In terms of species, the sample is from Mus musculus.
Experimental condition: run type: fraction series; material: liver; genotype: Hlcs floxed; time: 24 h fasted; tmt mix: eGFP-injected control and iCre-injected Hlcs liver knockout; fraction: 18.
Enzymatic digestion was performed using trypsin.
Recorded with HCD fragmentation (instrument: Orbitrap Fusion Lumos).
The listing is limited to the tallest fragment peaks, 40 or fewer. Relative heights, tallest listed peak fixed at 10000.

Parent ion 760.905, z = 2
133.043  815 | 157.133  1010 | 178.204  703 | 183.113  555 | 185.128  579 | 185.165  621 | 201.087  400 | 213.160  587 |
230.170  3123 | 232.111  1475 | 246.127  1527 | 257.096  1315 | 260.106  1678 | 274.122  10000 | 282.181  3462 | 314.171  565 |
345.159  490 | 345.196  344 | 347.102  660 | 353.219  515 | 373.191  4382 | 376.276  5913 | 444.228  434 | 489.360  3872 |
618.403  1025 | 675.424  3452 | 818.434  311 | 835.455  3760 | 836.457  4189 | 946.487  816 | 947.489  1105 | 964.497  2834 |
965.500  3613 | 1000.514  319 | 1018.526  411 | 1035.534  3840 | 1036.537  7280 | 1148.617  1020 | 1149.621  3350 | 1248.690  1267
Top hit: LC(cam)VIAEC(cam)GELK(tmt)
ID confidence: near certain
Could also be: none
PTMs: carbamidomethylation on C2, carbamidomethylation on C7 and a TMT 6/10/11-plex tag on K11; Chemical formula: C62[13C]4H114N15[15N]O20S2; Theoretical neutral mass: 1519.7941 Da; Organism: Mus musculus; Precursor neutral mass: 1519.795 Da
Fragment annotation: 133.043: imm(C(cam)), 157.133: internal IA-CO, 185.128: internal IA, 185.165: internal VI-CO, 201.087: internal AE, 213.160: internal VI, 230.170: cleaved tag, 232.111: internal C(cam)V-CO, 246.127: a2, 260.106: internal C(cam)V, 274.122: b2, 314.171: internal IAE, 345.196: a3, 347.102: internal EC(cam)G, 373.191: b3, 376.276: y1, 444.228: internal C(cam)VIA, 489.360: y2, 618.403: y3, 675.424: y4, 818.434: y5-NH3, 835.455: y5, 946.487: y6-H2O, 964.497: y6, 1035.534: y7, 1148.617: y8